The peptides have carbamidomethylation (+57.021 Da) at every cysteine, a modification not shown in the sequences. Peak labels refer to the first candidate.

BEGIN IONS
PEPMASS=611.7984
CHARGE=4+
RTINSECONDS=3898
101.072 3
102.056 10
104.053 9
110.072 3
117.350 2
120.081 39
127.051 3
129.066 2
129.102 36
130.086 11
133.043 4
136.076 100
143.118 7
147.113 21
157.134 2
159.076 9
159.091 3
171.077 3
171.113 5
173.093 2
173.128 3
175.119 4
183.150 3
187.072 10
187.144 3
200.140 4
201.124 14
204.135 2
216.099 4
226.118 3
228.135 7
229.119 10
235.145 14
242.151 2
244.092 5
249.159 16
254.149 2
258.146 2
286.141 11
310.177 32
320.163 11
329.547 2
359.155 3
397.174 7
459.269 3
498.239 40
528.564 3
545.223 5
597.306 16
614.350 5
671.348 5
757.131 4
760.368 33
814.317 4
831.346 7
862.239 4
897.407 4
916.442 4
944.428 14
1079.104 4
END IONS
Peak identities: imm Y = 136.08 | y4 = 498.24 | y1-18 = 129.10 | y6 = 760.37 | y2 = 310.18 | y1 = 147.11 | y5 = 597.31 | int. VE-28 = 201.12 | b9 = 944.43 | int. GVY = 320.16 | y1-17 = 130.09 | int. VEG = 286.14 | imm E = 102.06 | int. VE = 229.12 | int. DA = 187.07 | int. DA-28 = 159.08 | imm M = 104.05 | int. GL-28 = 143.12 | int. NL = 228.14 | b8 = 831.35 | int. GL = 171.11 | int. DAG = 244.09 | b5 = 545.22 | int. NL-28 = 200.14 | b8-17 = 814.32 | int. TN = 216.10 | int. AG-28 = 101.07 | b7^2 = 359.16 | int. KE = 258.15 | int. AT = 173.09 | int. AG = 129.07
Top candidate: GDKEDATNLVEGLDAGVYVGMYK - 90%
Molecular formula: C106H166N26O38S | Theoretical neutral mass: 2443.1577 Da | Share of listed intensity explained: 74% | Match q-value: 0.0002 | Protein match: Major surface protein (HMPREF9195_00983, A0AA87NTL4) | Protein positions: 384-406 | Neutral mass: 2443.164 Da | Order not fixed by the main ion series: G1-D5, A6-T7, V10-V17, G20-M21

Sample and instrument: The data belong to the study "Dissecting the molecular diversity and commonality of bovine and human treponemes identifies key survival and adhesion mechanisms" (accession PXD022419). Recorded for this sample: material: cell pellet. Digestion was done with trypsin. The spectra were recorded on Q Exactive.